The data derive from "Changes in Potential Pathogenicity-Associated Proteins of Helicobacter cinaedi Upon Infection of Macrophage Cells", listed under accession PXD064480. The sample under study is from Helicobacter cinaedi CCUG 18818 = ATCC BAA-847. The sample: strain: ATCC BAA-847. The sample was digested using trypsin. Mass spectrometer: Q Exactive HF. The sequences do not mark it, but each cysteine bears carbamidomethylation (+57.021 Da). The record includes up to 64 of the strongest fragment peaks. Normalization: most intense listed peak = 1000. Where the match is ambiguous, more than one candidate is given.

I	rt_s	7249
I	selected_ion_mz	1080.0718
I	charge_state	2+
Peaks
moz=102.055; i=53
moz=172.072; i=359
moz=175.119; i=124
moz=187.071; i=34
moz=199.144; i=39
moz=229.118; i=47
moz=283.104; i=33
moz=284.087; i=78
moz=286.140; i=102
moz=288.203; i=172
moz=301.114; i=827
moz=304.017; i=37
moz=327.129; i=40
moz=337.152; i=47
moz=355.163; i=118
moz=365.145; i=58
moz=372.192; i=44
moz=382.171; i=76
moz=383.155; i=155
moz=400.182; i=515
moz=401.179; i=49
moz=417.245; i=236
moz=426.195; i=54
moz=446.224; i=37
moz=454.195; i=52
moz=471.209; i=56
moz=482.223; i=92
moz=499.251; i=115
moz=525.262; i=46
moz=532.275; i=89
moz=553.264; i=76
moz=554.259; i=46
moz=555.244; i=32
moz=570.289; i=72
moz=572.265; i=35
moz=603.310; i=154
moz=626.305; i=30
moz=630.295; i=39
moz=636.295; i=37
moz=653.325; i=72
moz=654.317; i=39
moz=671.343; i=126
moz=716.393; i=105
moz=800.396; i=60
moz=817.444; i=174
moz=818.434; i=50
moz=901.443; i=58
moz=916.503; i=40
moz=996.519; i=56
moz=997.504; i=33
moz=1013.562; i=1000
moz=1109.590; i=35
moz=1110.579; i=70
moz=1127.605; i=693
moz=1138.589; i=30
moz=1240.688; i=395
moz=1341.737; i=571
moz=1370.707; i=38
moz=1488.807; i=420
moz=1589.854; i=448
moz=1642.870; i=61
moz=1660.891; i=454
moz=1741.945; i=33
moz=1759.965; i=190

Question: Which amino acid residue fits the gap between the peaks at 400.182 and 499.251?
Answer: Spacing 99.069 -> valine (V), residue mass 99.068.

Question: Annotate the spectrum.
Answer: {"E immonium": 102.055, "b2": 172.072, "y1": 175.119, "GE internal": 187.071, "VV internal": 199.144, "EV internal": 229.118, "b3-H2O": 283.104, "b3-NH3": 284.087, "GEV internal": 286.140, "y2": 288.203, "b3": 301.114, "b4-H2O": 382.171, "b4-NH3": 383.155, "b4": 400.182, "y3": 417.245, "b5-NH3": 482.223, "b5": 499.251, "y4": 532.275, "b6-NH3": 553.264, "b6": 570.289, "y5": 603.310, "b7-H2O": 653.325, "y6": 716.393, "b8-H2O": 800.396, "y7": 817.444, "b9-H2O": 901.443, "y8": 916.503, "y9": 1013.562, "y10-H2O": 1109.590, "y10-NH3": 1110.579, "y10": 1127.605, "y11": 1240.688, "y12": 1341.737, "y13": 1488.807, "y14": 1589.854, "y15-H2O": 1642.870, "y15": 1660.891, "y16-H2O": 1741.945, "y16": 1759.965}

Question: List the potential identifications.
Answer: NGEVVATFTLNPVTLADEIR (99%)

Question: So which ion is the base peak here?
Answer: Identity of m/z 1013.562: y9 - the last 9 residues (PVTLADEIR), charge 1+.

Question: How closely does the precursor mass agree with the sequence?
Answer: With a calculated m/z of 1080.0708, the error comes to +0.9 ppm.

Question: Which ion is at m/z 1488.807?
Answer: The identity of the m/z 1488.807 peak is y13: the last 13 residues (FTLNPVTLADEIR), charge 1+.

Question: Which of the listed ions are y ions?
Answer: y1, y2, y3, y4, y5, y6, y7, y8, y9, y10, y11, y12, y13, y14, y15 and y16.